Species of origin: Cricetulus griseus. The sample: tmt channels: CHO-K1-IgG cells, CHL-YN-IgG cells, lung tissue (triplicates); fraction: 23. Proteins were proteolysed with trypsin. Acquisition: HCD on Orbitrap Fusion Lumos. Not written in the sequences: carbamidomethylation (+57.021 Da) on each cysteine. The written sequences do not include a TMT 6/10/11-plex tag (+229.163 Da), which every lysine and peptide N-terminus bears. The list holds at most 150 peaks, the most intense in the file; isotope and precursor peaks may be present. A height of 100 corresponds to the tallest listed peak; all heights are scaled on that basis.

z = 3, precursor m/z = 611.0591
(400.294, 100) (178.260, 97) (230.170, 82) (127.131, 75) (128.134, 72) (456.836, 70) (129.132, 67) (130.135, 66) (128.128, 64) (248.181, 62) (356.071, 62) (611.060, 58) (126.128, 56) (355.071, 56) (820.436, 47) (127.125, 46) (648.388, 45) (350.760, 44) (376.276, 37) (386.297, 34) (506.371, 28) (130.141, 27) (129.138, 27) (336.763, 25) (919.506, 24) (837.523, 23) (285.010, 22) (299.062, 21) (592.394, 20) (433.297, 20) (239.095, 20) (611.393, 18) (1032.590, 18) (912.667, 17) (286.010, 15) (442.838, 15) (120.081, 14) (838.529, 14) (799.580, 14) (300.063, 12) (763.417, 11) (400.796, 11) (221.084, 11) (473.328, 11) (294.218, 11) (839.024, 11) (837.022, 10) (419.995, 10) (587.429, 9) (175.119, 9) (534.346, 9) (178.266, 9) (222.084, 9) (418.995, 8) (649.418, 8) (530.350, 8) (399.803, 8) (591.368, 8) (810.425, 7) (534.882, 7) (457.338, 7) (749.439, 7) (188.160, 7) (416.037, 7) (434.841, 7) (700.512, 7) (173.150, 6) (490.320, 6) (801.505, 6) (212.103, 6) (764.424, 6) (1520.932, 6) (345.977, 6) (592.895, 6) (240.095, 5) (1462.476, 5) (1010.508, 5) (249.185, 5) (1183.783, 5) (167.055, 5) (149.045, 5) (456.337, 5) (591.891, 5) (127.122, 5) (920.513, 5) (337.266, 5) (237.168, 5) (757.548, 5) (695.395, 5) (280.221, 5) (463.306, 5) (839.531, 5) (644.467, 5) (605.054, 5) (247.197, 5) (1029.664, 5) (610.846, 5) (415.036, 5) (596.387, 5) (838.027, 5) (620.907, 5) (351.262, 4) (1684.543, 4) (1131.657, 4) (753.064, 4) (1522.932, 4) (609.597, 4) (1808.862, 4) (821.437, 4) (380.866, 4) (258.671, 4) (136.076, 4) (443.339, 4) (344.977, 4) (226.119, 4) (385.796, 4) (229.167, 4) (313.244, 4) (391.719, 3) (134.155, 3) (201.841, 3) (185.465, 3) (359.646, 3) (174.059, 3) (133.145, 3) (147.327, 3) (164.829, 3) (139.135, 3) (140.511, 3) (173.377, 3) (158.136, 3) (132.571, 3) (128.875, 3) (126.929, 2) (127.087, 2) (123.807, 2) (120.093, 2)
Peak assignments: reporter ion (126.13), reporter ion (127.12), reporter ion (127.13), reporter ion (127.13), reporter ion (128.13), reporter ion (128.13), reporter ion (129.13), reporter ion (129.14), reporter ion (130.14), reporter ion (130.14), intact tag (230.17), y3-H2O++ (258.67), b1++ (294.22), b2++ (350.76), b2++ isotope (351.26), y1+ (376.28), b3++ (400.29), b3++ isotope (400.80), y2+ (433.30), b4++ (456.84), b4++ isotope (457.34), b5++ (506.37), y3+ (534.35), b6++ (534.88), b1+ (587.43), y4+ (591.37), b7++ (592.39), b7++ isotope (592.90), prec-H2O+++ (605.05), prec+++ (611.06), prec+++ isotope (611.39), b8++ (620.91), y5+ (648.39), b9++ (649.42), b2+ (700.51), y6+ (763.42), y6+ isotope (764.42), b3+ (799.58), y7+ (820.44), y7+ isotope (821.44), b4+ (912.67), y8+ (919.51), y8+ isotope (920.51), y9+ (1032.59), y10+ (1131.66), b7+ (1183.78)
Likeliest peptide: KLVLVGDGGTGK
Assignment confidence: 0.99
Close rivals: nothing close
Modifications: only the fixed ones; Chemical formula: C74[13C]12H150N17[15N]3O22; Calculated monoisotopic mass: 1830.1547 Da; Precursor mass error: +0.4 ppm; Share of listed intensity explained: 59%; Neutral mass: 1830.155 Da; Order not shown by the fragments: none